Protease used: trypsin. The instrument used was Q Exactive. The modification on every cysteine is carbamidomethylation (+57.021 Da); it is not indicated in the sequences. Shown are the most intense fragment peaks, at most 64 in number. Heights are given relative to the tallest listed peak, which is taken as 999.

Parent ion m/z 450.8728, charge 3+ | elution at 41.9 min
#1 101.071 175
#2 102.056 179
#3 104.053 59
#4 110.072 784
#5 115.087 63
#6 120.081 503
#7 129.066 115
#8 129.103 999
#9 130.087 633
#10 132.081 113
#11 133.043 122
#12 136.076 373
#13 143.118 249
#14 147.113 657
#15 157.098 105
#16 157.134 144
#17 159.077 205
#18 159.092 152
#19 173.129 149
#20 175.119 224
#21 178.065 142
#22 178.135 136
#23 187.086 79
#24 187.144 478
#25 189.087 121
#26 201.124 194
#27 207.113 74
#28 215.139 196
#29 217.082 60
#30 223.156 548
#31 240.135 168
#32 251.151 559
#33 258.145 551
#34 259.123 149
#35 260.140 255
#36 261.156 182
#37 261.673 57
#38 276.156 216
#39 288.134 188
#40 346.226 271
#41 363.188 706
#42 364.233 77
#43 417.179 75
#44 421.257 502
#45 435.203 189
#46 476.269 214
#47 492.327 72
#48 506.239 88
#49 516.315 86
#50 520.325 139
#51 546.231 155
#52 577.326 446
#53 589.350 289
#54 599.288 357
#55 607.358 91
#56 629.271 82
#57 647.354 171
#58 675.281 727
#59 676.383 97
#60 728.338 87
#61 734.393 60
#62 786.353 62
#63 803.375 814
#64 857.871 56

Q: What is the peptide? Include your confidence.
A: TWEELDAACQK (prob. 0.99)

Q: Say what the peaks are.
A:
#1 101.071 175 imm. Q
#2 102.056 179 imm. E
#3 104.053 59 unassigned
#4 110.072 784 unassigned
#5 115.087 63 unassigned
#6 120.081 503 unassigned
#7 129.066 115 unassigned
#8 129.103 999 y1-H2O
#9 130.087 633 y1-NH3
#10 132.081 113 unassigned
#11 133.043 122 imm. C(cam)
#12 136.076 373 unassigned
#13 143.118 249 unassigned
#14 147.113 657 y1
#15 157.098 105 unassigned
#16 157.134 144 unassigned
#17 159.077 205 unassigned
#18 159.092 152 imm. W
#19 173.129 149 unassigned
#20 175.119 224 unassigned
#21 178.065 142 unassigned
#22 178.135 136 unassigned
#23 187.086 79 unassigned
#24 187.144 478 unassigned
#25 189.087 121 unassigned
#26 201.124 194 unassigned
#27 207.113 74 unassigned
#28 215.139 196 unassigned
#29 217.082 60 unassigned
#30 223.156 548 unassigned
#31 240.135 168 unassigned
#32 251.151 559 unassigned
#33 258.145 551 y2-NH3
#34 259.123 149 unassigned
#35 260.140 255 a2
#36 261.156 182 unassigned
#37 261.673 57 unassigned
#38 276.156 216 unassigned
#39 288.134 188 b2
#40 346.226 271 unassigned
#41 363.188 706 unassigned
#42 364.233 77 unassigned
#43 417.179 75 b3
#44 421.257 502 unassigned
#45 435.203 189 y3
#46 476.269 214 unassigned
#47 492.327 72 unassigned
#48 506.239 88 y4
#49 516.315 86 unassigned
#50 520.325 139 unassigned
#51 546.231 155 unassigned
#52 577.326 446 unassigned
#53 589.350 289 unassigned
#54 599.288 357 unassigned
#55 607.358 91 unassigned
#56 629.271 82 unassigned
#57 647.354 171 unassigned
#58 675.281 727 y6-NH3
#59 676.383 97 unassigned
#60 728.338 87 unassigned
#61 734.393 60 unassigned
#62 786.353 62 unassigned
#63 803.375 814 unassigned
#64 857.871 56 unassigned

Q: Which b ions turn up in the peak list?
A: b2 and b3.

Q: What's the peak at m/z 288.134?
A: That peak, m/z 288.134, is b2: the first 2 residues (TW), charge 1+.